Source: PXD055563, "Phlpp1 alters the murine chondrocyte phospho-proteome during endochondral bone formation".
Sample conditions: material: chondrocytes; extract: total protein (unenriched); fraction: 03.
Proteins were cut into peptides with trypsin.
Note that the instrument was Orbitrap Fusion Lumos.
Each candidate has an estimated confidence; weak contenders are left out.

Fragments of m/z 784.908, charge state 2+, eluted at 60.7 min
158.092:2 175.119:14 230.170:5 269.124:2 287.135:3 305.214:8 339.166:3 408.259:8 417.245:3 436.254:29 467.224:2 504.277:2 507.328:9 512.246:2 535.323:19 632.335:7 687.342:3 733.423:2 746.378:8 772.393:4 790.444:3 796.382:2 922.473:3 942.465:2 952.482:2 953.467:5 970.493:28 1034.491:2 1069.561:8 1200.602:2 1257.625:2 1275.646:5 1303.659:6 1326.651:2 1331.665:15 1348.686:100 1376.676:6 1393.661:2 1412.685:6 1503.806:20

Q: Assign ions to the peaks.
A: 175.119 y1 | 417.245 y3 | 504.277 y4 | 632.335 y6 | 1034.491 y10 | 436.254 b1 | 535.323 b2 | 733.423 b4 | 790.444 b5 | 158.092 y1-NH3 | 287.135 y2-NH3 | 772.393 y8-CH4SO | 970.493 y10-CH4SO | 1069.561 y11-CH4SO | 1376.676 b11-H2O | 408.259 a1 | 507.328 a2 | 305.214 cleaved tag

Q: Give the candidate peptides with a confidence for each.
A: (+304.21)-MVPTGM(+15.99)GASLER (prob. 0.99)

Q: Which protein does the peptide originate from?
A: Heterogeneous nuclear ribonucleoprotein M (Hnrnpm, Q9D0E1), residues 531 to 542.

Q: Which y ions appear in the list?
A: y1, y3, y4, y6 and y10.